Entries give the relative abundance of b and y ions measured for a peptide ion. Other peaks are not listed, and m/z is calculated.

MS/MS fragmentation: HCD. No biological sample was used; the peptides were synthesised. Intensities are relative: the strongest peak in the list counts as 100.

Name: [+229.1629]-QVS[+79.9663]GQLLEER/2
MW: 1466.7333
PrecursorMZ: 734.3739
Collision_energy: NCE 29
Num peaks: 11
175.119 76 y1
304.162 100 y2
358.229 74 b1
433.204 10 y3
457.297 31 b2
546.288 18 y4
659.372 14 y5
809.376 9 b5
844.452 46 y7
922.460 8 b6
1164.586 7 b8

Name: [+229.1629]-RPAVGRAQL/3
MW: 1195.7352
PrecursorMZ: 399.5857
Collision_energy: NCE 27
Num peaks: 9
132.102 33 y1
193.639 56 b1(2+)
386.271 22 b1
406.243 33 y8(2+)
469.298 100 b7(2+)
544.320 89 y5
643.389 44 y6
714.426 11 y7
811.478 33 y8

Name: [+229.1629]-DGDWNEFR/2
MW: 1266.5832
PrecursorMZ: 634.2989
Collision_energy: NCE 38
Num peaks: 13
175.119 63 y1
322.187 100 y2
345.197 25 b1
402.219 6 b2
451.230 4 y3
517.246 89 b3
565.273 4 y4
703.325 15 b4
751.352 45 y5
817.368 24 b5
866.379 1 y6
923.401 21 y7
946.410 23 b6

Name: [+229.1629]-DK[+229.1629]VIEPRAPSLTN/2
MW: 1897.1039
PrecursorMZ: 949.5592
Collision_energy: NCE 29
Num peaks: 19
234.108 3 y2
345.197 20 b1
531.277 5 y5
602.314 4 y6
648.906 21 b7(2+)
684.424 6 b8(2+)
702.455 10 b2
776.467 4 b10(2+)
777.464 74 y12(2+)
801.523 13 b3
833.009 5 b11(2+)
855.468 100 y8
883.532 17 b12(2+)
914.608 15 b4
984.511 6 y9
1043.650 73 b5
1097.595 5 y10
1196.663 4 y11
1553.921 3 y12

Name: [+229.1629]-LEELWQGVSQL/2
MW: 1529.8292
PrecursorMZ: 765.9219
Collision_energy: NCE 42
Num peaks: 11
132.102 4 y1
260.160 3 y2
343.254 14 b1
347.193 3 y3
472.297 22 b2
601.339 89 b3
714.424 100 b4
900.503 23 b5
1028.561 13 b6
1085.583 16 b7
1184.651 1 b8

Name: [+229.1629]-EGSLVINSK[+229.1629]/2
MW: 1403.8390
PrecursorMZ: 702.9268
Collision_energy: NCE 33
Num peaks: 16
359.213 43 b1
376.276 32 y1
416.234 17 b2
463.308 33 y2
503.266 37 b3
577.351 71 y3
616.350 69 b4
690.435 79 y4
715.419 100 b5
789.503 48 y5
828.503 55 b6
902.587 19 y6
942.546 24 b7
989.619 13 y7
1029.578 15 b8
1046.641 48 y8

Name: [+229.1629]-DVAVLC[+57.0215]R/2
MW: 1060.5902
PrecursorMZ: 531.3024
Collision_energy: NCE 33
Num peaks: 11
175.119 79 y1
335.150 5 y2
345.197 50 b1
444.266 22 b2
515.303 50 b3
547.302 6 y4
614.371 100 b4
618.339 22 y5
717.408 75 y6
727.455 73 b5
887.486 20 b6

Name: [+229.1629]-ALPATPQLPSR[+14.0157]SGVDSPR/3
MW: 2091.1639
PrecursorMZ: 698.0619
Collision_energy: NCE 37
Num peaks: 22
175.119 24 y1
272.172 9 y2
301.207 59 b1
359.204 100 y3
414.291 59 b2
474.231 2 y4
511.344 1 b3
536.281 2 y10(2+)
582.381 17 b4
592.823 1 y11(2+)
630.321 3 y6
683.429 39 b5
705.378 6 y13(2+)
717.353 7 y7
755.902 1 y14(2+)
839.947 20 y16(2+)
867.491 24 b15(2+)
896.489 6 y17(2+)
908.540 8 b7
911.007 3 b16(2+)
959.533 3 b17(2+)
1021.624 3 b8